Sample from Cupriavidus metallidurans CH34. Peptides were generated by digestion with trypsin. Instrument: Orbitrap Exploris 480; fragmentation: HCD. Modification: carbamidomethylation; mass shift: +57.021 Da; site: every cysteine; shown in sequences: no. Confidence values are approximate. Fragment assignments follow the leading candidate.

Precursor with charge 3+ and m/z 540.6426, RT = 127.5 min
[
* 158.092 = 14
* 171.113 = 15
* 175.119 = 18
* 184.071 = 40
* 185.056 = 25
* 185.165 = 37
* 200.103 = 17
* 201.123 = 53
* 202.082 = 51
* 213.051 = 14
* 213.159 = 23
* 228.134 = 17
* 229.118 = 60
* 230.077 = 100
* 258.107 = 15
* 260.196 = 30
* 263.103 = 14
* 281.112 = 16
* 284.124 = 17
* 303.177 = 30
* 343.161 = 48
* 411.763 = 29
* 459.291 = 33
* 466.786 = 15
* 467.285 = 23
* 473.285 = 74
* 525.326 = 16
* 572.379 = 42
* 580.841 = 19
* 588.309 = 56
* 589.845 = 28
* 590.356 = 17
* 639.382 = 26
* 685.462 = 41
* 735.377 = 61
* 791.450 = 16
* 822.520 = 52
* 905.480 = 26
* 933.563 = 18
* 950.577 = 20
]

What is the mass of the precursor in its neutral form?
With 1.00728 as the proton mass, (m/z − 1.00728) × 3 = 1618.906 Da.

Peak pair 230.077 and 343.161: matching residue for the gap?
The gap equals 113.084 and corresponds to leucine or isoleucine (L/I), which has a residue mass of 113.084.

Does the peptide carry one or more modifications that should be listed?
No modifications to list.

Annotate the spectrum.
230.077 = b2, 229.118 = int(DL), 201.123 = int(DL-CO), 822.520 = y7, 202.082 = a2, 343.161 = b3, 572.379 = y5, 685.462 = y6, 185.165 = int(LV-CO), 459.291 = y4, 260.196 = y2, 411.763 = y7^2, 589.845 = y10^2, 639.382 = y11^2, 213.159 = int(LV), 950.577 = y8, 580.841 = y10-H2O^2, 200.103 = int(AQ), 228.134 = int(VQ), 525.326 = y9^2, 213.051 = b2-NH3

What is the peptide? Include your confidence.
1. NDLVEVQHLLAQLK (prob. 99%)

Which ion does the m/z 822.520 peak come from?
The annotation at m/z 822.520 is y7, which stands for the last 7 residues (HLLAQLK), charge 1+.

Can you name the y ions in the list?
y2, y4, y5, y6, y7, y8, y9, y10 and y11.

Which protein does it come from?
Transcriptional regulator, MerR family (Rmet_1167, Q1LP73), residues 125 to 138.